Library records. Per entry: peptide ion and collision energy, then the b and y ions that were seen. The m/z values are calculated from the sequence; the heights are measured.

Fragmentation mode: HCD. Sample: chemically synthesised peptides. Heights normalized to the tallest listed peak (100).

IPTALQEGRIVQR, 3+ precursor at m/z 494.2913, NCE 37
175.119;13 y1,
211.144;3 b2,
303.178;2 y2,
364.730;10 y6++,
383.229;2 b4,
402.246;2 y3,
429.251;3 y7++,
493.281;10 y8++,
515.330;3 y4,
549.823;15 y9++,
585.341;50 y10++,
635.865;100 y11++,
684.391;43 y12++

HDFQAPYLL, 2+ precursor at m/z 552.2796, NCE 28
132.102;16 y1,
245.186;21 y2,
253.093;4 b2,
300.132;8 b5++,
348.659;25 b6++,
400.162;2 b3,
430.190;3 b7++,
486.732;1 b8++,
505.302;8 y4,
528.220;10 b4,
576.339;1 y5,
599.257;77 b5,
696.310;4 b6,
859.373;100 b7,
972.457;18 b8

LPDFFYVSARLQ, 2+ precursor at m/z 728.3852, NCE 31
147.076;5 y1,
211.144;10 b2,
260.160;4 y2,
326.171;28 b3,
416.262;8 y3,
473.239;17 b4,
487.299;15 y4,
574.331;63 y5,
598.809;5 b10++,
620.308;9 b5,
655.351;3 b11++,
671.843;27 y11++,
673.399;65 y6,
783.371;5 b6,
836.462;100 y7,
983.531;58 y8,
1130.599;25 y9,
1245.626;32 y10,
1342.679;9 y11

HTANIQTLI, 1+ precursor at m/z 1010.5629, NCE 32
239.114;67 b2,
245.186;3 y2,
310.151;16 b3,
424.194;68 b4,
474.292;5 y4,
537.278;100 b5,
665.337;62 b6,
766.384;43 b7,
879.468;45 b8